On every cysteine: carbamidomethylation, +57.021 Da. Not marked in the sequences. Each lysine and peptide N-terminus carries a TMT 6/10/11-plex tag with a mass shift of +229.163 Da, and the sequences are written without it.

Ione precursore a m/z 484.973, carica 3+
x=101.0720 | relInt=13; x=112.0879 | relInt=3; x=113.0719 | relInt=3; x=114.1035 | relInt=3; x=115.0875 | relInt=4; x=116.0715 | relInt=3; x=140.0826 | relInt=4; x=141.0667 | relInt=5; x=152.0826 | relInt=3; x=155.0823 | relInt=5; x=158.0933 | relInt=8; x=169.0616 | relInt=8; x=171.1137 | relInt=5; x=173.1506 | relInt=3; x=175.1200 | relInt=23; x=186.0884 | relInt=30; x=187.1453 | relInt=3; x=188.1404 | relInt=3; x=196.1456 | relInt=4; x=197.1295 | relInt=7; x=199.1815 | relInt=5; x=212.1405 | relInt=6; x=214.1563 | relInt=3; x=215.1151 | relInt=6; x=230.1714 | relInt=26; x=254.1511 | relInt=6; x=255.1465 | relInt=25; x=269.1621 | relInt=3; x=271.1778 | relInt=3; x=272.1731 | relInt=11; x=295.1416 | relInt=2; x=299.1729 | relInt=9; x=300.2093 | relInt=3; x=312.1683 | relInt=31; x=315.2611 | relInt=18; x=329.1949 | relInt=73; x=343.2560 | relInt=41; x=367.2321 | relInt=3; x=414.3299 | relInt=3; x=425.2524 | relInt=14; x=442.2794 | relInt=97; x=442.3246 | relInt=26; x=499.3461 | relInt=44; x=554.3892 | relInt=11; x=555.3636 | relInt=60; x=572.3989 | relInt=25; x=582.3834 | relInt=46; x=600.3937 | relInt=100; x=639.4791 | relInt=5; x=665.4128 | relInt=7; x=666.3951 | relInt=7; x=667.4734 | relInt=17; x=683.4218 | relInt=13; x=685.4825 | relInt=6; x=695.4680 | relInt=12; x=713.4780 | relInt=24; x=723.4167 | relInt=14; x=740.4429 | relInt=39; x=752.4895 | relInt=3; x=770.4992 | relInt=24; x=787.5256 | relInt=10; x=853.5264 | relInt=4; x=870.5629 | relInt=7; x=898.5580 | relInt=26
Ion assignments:
- y1, 175.1200
- y2, 272.1731
- y3, 329.1949
- y4, 442.2794
- y5, 555.3636
- y6, 683.4218
- y7, 740.4429
- y8, 853.5264
- b1, 343.2560
- b2, 442.3246
- b3, 499.3461
- b4, 600.3937
- b5, 713.4780
- b6, 770.4992
- b7, 898.5580
- y1-NH3, 158.0933
- y2-NH3, 255.1465
- y3-NH3, 312.1683
- y4-NH3, 425.2524
- y6-NH3, 666.3951
- y7-NH3, 723.4167
- b4-H2O, 582.3834
- b5-H2O, 695.4680
- b6-H2O, 752.4895
- a1, 315.2611
- a2, 414.3299
- a4, 572.3989
- a5, 685.4825
- a7, 870.5629
- int. GP, 155.0823
- int. LG, 171.1137
- int. GQ, 186.0884
- int. LGQ, 299.1729
- imm. Q, 101.0720
- imm. R-NH3, 112.0879
- cleaved tag, 230.1714
ID: IVGTLGQILGPR - 99%
Modified residues: only the fixed ones
Molecular formula: C63[13C]4H118N17[15N]O17
Theoretical neutral mass: 1451.9027 Da
Matched intensity: 87%
Source protein: Large ribosomal subunit protein uL1 (rplA, Q0K603)
Observed mass: 1451.897 Da

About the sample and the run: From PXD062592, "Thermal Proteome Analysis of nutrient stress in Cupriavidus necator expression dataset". The sample is from Cupriavidus necator H16. Protease for the digest: trypsin. Data were collected on Q Exactive. Note that fragments of known charge are reported as if singly charged.